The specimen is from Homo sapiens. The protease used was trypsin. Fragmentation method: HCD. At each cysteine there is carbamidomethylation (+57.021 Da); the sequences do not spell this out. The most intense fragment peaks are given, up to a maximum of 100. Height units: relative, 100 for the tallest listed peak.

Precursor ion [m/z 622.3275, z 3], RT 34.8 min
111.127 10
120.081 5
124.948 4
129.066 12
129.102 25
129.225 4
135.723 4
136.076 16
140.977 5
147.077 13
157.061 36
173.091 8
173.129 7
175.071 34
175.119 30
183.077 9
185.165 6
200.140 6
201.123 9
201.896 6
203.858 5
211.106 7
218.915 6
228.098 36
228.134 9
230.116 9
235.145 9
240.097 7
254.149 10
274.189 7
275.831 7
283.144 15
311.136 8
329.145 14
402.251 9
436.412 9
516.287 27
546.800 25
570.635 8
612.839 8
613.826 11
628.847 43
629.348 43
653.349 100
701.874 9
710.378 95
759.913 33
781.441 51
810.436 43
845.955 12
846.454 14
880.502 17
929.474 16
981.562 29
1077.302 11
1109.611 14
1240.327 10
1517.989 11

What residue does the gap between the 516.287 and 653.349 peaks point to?
Here the gap is 137.062, a match for histidine (H) with its residue mass of 137.059.

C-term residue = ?
It is arginine (R).

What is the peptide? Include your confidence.
1. SSATVYFQTVKHNNIR 0.99

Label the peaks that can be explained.
mz,ion
120.081,immonium F
136.076,immonium Y
147.077,a2
157.061,b2-H2O
173.091,int(AT)
173.129,int(TV-CO)
175.071,b2
175.119,y1
200.140,int(NI-CO)
201.123,int(TV)
228.098,b3-H2O
228.134,int(NI)
230.116,int(QT)
329.145,b4-H2O
402.251,y3
516.287,y4
546.800,y9-NH3++
628.847,y10++
629.348,y10++ 13C
653.349,y5
710.378,y11++
759.913,y12++
781.441,y6
810.436,y13++
845.955,y14++
846.454,y14++ 13C
981.562,y8
1109.611,y9